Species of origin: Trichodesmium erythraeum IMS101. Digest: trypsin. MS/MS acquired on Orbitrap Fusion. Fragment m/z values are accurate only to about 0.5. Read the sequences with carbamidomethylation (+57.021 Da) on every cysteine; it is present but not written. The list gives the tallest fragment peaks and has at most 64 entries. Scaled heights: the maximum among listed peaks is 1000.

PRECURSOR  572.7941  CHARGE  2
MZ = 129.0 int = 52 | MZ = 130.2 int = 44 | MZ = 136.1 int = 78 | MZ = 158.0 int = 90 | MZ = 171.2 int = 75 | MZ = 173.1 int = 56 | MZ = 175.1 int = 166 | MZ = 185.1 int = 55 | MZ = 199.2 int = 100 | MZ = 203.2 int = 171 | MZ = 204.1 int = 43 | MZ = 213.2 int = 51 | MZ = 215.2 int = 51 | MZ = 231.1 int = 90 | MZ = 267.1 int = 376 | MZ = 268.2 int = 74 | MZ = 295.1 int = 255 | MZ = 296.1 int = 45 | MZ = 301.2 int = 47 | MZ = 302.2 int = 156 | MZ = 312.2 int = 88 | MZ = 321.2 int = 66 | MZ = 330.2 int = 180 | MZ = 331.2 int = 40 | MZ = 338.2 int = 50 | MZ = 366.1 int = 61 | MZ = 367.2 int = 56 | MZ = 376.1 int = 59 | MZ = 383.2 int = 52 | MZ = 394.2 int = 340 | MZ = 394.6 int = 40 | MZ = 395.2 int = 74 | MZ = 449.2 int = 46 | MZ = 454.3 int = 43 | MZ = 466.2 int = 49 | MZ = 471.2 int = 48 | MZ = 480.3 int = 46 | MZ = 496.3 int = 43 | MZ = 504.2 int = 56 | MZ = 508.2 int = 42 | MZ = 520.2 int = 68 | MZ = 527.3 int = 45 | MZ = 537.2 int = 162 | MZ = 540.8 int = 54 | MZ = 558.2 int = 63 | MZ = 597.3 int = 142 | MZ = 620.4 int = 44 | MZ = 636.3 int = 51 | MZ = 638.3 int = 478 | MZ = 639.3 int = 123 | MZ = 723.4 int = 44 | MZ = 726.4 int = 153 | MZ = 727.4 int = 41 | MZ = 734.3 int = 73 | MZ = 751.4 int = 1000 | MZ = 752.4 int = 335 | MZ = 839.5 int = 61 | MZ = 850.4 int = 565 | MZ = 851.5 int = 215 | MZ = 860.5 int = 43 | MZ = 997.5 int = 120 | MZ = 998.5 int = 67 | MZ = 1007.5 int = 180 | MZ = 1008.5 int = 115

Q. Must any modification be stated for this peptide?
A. Yes. Modification entry: oxidation on M1.

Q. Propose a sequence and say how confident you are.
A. M[Oxidation]FVLTAQYR
Confidence: 0.99
Alternative assignments: none

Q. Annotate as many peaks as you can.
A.
| m/z | ion |
|---|---|
| 136.1 | imm. Y |
| 158.0 | y1-NH3 |
| 175.1 | y1 |
| 267.1 | a2 |
| 295.1 | b2 |
| 321.2 | y2-NH3 |
| 338.2 | y2 |
| 366.1 | a3 |
| 394.2 | b3 |
| 449.2 | y3-NH3 |
| 466.2 | y3 |
| 520.2 | y4-NH3 |
| 537.2 | y4 |
| 620.4 | y5-H2O |
| 638.3 | y5 |
| 639.3 | y5 M+1 |
| 734.3 | y6-NH3 |
| 751.4 | y6 |
| 752.4 | y6 M+1 |
| 850.4 | y7 |
| 851.5 | y7 M+1 |
| 997.5 | y8 |
| 998.5 | y8 M+1 |

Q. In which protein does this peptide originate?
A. Cysteine--tRNA ligase (cysS, Q10XJ9), residues 298 to 306.

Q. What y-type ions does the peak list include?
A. y1, y2, y3, y4, y5, y6, y7 and y8.

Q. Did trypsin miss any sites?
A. Missed cleavages: none.

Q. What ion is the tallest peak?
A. The identity of the m/z 751.4 peak is y6: the last 6 residues (LTAQYR), charge 1+.